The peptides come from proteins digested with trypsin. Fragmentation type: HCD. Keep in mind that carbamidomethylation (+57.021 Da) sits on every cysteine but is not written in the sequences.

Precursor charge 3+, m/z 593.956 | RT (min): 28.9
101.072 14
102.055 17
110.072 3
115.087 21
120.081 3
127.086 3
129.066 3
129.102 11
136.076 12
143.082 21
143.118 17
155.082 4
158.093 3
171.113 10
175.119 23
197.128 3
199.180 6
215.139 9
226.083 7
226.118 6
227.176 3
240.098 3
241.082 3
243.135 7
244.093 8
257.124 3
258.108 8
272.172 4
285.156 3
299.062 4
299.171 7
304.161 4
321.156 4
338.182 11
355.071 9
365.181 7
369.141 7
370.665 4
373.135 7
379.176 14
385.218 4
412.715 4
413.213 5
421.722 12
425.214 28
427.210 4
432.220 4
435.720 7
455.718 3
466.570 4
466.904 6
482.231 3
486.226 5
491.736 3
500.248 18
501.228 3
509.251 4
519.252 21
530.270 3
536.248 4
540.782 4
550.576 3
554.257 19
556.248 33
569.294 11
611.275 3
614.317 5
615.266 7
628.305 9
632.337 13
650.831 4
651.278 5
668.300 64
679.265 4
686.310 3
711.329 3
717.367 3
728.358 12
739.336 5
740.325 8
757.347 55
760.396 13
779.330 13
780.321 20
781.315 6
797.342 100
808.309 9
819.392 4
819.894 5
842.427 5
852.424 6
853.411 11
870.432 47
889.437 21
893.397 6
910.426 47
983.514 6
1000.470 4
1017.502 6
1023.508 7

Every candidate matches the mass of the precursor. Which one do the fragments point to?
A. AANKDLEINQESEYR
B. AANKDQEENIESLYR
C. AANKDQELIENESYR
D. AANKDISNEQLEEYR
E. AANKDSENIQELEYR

C: AANKDQELIENESYR. In terms of matched b and y ions, the counts are 8 for A, 11 for B, 20 for C, 8 for D and 8 for E.

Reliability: 99%
Matched peaks:
* 101.072 = Imm-Q
* 102.055 = Imm-E
* 115.087 = a2
* 136.076 = Imm-Y
* 143.082 = b2
* 158.093 = y1-NH3
* 175.119 = y1
* 199.180 = int. LI-CO
* 215.139 = int. EL-CO
* 227.176 = int. LI
* 240.098 = b3-NH3
* 243.135 = int. EL
* 244.093 = int. DQ
* 257.124 = b3
* 258.108 = int. QE
* 321.156 = y2-NH3
* 338.182 = y2
* 370.665 = b7-NH3 2+
* 373.135 = int. DQE
* 379.176 = b7 2+
* 385.218 = b4
* 425.214 = y3
* 427.210 = b8-NH3 2+
* 435.720 = b8 2+
* 455.718 = y7 2+
* 482.231 = b5-H2O
* 500.248 = b5
* 501.228 = int. KDQE
* 536.248 = y4-H2O
* 554.257 = y4
* 611.275 = b6-NH3
* 628.305 = b6
* 651.278 = y5-NH3
* 668.300 = y5
* 739.336 = b7-H2O
* 740.325 = b7-NH3
* 757.347 = b7
* 779.330 = y6-H2O
* 780.321 = y6-NH3
* 797.342 = y6
* 819.392 = y13 2+
* 819.894 = y13 2+ iso1
* 852.424 = b8-H2O
* 853.411 = b8-NH3
* 870.432 = b8
* 893.397 = y7-NH3
* 910.426 = y7
* 983.514 = b9
* 1023.508 = y8